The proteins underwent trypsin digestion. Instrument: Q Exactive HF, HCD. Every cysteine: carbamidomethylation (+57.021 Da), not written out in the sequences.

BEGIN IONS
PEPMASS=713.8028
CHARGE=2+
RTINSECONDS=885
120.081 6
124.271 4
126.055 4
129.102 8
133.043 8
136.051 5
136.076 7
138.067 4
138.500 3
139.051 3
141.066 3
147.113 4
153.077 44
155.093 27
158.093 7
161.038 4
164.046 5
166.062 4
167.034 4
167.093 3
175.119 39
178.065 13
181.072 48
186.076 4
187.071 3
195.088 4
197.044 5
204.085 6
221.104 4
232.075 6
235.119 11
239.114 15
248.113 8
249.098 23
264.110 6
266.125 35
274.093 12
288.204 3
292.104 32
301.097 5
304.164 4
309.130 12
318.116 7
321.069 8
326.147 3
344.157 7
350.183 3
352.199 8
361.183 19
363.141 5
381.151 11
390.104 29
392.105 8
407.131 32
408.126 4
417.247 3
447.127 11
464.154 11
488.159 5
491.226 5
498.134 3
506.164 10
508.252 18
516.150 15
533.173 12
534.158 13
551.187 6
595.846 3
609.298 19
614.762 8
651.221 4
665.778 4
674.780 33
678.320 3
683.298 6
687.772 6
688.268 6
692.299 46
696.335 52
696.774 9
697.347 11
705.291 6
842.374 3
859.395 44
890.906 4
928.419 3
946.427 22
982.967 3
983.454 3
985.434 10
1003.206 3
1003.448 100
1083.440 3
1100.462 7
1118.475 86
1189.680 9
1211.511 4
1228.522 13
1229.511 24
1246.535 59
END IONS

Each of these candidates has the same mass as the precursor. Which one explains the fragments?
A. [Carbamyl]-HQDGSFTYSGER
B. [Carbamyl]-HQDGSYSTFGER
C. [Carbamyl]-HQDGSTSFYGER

It's B: [Carbamyl]-HQDGSYSTFGER. The counts of b and y ions that match are 10 for A, 13 for B and 10 for C.

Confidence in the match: 90%
Labelled peaks:
120.08 → imm(F)
136.08 → imm(Y)
153.08 → a1
158.09 → y1-17
175.12 → y1
181.07 → b1
187.07 → int(GE)
292.10 → b2-17
304.16 → y2
309.13 → b2
344.16 → y3-17
361.18 → y3
407.13 → b3-17
464.15 → b4-17
491.23 → y4-17
508.25 → y4
551.19 → b5-17
609.30 → y5
614.76 → y11-18(2+)
678.32 → y6-18
696.34 → y6
705.29 → parent-17(2+)
842.37 → y7-17
859.40 → y7
928.42 → y8-18
946.43 → y8
985.43 → y9-18
1003.45 → y9
1100.46 → y10-18
1118.48 → y10
1228.52 → y11-18
1229.51 → y11-17
1246.54 → y11